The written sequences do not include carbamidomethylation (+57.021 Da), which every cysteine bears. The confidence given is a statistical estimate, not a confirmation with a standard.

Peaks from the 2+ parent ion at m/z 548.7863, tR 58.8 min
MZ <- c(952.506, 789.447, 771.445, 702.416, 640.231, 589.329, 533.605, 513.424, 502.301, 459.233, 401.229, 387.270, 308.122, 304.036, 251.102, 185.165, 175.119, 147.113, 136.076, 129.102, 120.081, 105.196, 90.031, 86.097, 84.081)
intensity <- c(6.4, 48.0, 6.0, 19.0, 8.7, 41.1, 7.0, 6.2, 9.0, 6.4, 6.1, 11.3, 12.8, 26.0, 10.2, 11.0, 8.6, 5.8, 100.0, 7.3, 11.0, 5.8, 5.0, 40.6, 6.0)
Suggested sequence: SGYSLSDLVR (confident, 99%)
Elemental formula: C47H77N13O17
Bonds covered: 7 of 9
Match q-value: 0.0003
Protein match: Transmembrane protein (TGME49_203600, S8GNF7)
Position in protein: 322-331
Organism: Toxoplasma gondii
Marked peaks: Imm-L/I = 86.097, Imm-Y = 136.076, y1 = 175.119, internal YS = 251.102, b3 = 308.122, y3 = 387.270, y4 = 502.301, y5 = 589.329, y6 = 702.416, y7-18 = 771.445, y7 = 789.447, y8 = 952.506

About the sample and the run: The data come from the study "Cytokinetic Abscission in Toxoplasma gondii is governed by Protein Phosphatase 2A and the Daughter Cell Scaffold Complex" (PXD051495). Source organism: Toxoplasma gondii. Cleavage enzyme: trypsin. Instrument used: Q Exactive HF.